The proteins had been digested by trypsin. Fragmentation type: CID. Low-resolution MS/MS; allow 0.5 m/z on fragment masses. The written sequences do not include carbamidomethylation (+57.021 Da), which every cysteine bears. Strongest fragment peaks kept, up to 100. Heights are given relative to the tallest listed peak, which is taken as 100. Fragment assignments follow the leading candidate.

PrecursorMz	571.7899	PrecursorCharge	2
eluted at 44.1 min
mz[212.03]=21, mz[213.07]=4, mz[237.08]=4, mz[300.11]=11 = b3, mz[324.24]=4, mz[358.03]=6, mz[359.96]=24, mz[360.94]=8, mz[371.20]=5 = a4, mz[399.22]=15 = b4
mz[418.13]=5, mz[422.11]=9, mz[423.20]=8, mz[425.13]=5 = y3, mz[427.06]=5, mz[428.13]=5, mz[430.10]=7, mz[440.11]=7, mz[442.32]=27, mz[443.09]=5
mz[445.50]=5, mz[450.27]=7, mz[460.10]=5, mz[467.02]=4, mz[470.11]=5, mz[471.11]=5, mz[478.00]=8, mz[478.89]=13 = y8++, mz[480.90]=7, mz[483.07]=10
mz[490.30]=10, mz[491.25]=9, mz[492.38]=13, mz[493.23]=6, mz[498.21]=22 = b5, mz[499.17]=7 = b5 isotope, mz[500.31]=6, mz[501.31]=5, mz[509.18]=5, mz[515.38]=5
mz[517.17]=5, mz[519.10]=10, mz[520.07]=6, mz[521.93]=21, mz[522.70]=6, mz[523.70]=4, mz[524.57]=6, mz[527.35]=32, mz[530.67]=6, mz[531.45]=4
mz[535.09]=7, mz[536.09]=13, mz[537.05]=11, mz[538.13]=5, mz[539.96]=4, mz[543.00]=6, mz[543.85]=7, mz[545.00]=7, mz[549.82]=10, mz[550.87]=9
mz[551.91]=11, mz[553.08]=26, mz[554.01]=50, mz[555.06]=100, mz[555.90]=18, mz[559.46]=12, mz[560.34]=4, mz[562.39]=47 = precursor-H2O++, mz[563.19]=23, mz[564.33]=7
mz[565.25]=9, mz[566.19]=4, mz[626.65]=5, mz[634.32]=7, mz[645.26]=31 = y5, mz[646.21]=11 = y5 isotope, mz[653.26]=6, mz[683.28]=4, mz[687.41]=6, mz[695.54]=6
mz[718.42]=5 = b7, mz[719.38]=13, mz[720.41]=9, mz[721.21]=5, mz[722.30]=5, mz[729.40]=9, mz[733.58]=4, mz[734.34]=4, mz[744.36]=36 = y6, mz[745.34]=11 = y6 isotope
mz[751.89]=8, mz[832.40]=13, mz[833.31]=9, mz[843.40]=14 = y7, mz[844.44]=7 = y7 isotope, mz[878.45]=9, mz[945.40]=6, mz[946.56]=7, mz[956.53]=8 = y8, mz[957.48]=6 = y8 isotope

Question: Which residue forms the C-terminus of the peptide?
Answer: Lysine, i.e. K.

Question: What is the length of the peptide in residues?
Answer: 10 residues.

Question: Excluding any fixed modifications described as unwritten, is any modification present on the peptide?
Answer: Negative.

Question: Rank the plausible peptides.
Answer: GELVVGYYDK
ID confidence: 99%

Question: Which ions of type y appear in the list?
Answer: y3, y5, y6, y7 and y8.